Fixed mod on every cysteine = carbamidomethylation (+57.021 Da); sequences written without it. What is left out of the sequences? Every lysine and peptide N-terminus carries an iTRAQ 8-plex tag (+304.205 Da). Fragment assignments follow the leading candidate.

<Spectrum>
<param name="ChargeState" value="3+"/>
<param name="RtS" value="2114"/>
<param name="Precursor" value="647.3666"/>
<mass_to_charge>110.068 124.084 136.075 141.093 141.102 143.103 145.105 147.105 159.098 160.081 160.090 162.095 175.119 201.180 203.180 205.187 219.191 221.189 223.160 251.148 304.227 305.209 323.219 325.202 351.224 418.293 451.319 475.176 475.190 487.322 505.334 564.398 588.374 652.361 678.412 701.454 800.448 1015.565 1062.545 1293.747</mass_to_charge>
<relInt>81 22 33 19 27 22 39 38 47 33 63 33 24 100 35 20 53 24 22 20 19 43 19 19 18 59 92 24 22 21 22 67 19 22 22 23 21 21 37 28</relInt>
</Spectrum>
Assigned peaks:
* 110.07 = immonium H
* 305.21 = tag ion
* 418.29 = b1
* 451.32 = y1
* 475.18 = int(PDFD)
* 487.32 = b2-H2O
* 505.33 = b2
* 564.40 = y2
* 652.36 = b3
* 701.45 = y3
Interpretation: ISM[+15.9949]PDFDLHLK [0.99]
Mods: oxidation on M3; Precursor mass error: +4.2 ppm; Intensity explained: 33%; Cleavages seen: 6 of 10; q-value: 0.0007; Order not shown by the fragments: P4-L8

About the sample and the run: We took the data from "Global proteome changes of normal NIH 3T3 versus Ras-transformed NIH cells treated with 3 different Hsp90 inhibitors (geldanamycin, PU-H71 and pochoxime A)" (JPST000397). Sample: Mus musculus. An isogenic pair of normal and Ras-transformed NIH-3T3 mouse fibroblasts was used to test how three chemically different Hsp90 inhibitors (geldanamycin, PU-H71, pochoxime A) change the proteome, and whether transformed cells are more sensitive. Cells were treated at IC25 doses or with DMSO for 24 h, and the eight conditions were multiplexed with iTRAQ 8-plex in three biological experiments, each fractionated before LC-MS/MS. Sample conditions: material: cultured fibroblast cells; time: 24 h treatment; medium: DMEM with 10% fetal bovine serum; mixed in run: normal NIH-3T3 and Ras-transformed NIH-3T3 cells treated with vehicle (DMSO), geldanamycin, PU-H71 or pochoxime A. Cleaved with trypsin. MS instrument: TripleTOF 5600.